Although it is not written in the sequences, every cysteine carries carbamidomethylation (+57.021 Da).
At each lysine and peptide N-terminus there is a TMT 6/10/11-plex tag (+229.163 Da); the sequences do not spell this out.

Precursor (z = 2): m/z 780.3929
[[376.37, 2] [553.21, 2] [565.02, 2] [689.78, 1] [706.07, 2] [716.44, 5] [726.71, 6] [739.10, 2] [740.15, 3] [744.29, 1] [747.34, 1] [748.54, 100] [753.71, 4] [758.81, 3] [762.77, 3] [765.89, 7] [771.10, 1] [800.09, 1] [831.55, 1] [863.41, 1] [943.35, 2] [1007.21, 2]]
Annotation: b2 (553.21)
Sequences that fit:
  YCPM[Oxidation]CNIK (confidence 90%)
Modifications: oxidation on M4; Matched intensity: 1%; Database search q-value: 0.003; Protein: Polycomb group RING finger protein 1 (PCGF1, Q9BSM1); Protein positions: 81-88; Organism: Homo sapiens; Precursor neutral mass: 1558.771 Da

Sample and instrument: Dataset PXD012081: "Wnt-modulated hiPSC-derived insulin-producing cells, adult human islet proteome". The sample under study is from Homo sapiens. Digest: trypsin. Fragmentation was carried out by CID, with Orbitrap Fusion as the instrument. MS2 resolution: low (0.5 m/z tolerance).